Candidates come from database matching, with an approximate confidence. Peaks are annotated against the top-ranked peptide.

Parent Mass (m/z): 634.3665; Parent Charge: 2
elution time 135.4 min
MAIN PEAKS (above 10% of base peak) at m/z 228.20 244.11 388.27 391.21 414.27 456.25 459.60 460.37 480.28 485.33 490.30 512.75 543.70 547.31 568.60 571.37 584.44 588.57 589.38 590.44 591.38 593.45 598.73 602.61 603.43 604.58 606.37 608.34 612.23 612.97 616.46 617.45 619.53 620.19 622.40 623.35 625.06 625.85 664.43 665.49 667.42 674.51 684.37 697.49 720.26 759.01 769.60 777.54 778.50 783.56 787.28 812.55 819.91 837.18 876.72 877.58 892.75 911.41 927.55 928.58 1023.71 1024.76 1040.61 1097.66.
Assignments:
mz,ion
244.11,y2 +PK
414.27,y4 +GL
485.33,y5 +A
584.44,y6 +V
697.49,y7 +I
812.55,y8 +D
927.55,y9 +D
1040.61,y10 +L
1097.66,y11 +G
228.20,b2 +[Carbamidomethyl]-LG
456.25,b4 +LD
571.37,b5 +D
684.37,b6 +I
783.56,b7 +V
911.41,b9 +AG
1024.76,b10 +L
928.58,y9 M+1
Matches:
* [Carbamidomethyl]-LGLDDIVAGLPK - leaning
Neutral mass: 1266.718 Da

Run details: Origin (species): Bacillus subtilis subsp. subtilis str. 168. Conditions of this sample: strain: 168 trp+; material: cells; extract: Lys-C digest; method: LTQ Orbitrap Elite, CID. Frag. method: CID. Expect fragment mass errors of up to 0.5 m/z.